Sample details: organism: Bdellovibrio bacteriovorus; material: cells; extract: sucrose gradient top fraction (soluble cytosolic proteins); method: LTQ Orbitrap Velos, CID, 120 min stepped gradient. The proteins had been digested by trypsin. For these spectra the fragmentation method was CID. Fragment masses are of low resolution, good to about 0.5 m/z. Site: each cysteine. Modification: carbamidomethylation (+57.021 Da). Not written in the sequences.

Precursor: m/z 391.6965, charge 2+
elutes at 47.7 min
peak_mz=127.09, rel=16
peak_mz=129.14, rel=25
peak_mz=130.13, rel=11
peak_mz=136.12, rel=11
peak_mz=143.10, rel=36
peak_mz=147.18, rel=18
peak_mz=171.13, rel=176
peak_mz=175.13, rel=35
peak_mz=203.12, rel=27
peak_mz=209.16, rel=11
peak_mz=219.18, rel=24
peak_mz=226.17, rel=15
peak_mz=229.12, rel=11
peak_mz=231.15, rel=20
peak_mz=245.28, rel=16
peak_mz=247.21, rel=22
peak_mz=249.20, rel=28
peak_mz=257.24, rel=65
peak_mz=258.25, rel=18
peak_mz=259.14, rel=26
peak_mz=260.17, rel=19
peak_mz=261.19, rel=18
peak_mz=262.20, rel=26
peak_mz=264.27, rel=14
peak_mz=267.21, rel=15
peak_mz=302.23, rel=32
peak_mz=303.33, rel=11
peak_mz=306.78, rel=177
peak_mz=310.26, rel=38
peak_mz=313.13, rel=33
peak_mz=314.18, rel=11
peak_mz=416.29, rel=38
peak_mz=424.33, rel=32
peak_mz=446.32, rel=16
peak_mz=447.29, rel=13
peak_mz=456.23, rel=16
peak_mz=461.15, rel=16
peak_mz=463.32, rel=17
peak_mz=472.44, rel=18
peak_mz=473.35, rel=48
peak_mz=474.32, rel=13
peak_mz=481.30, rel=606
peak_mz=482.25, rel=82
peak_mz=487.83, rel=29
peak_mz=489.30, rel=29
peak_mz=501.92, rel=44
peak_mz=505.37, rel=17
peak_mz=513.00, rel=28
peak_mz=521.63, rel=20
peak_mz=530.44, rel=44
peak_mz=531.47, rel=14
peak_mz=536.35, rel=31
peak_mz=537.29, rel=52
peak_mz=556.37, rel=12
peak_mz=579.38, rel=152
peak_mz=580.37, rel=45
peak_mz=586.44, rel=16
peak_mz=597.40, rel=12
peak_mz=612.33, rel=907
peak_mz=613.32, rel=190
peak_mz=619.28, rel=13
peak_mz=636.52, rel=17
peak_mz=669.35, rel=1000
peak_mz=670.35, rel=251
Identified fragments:
y1-H2O	129.14
a2	143.10
b2	171.13
b3	302.23
y5^2	306.78
y2	310.26
y3	424.33
b5	473.35
b5 isotope	474.32
y4	481.30
y4 isotope	482.25
y5	612.33
y5 isotope	613.32
y6	669.35
y6 isotope	670.35
Top candidate: LGMGNYK
Est. probability: 0.99
Calculated monoisotopic mass: 781.3793 Da; Matched intensity: 75%; Cleavages seen: 5 of 6; Protein: Threonine--tRNA ligase (thrS, Q6MML0); Organism: Bdellovibrio bacteriovorus; Order not fixed by the main ion series: Y6-K7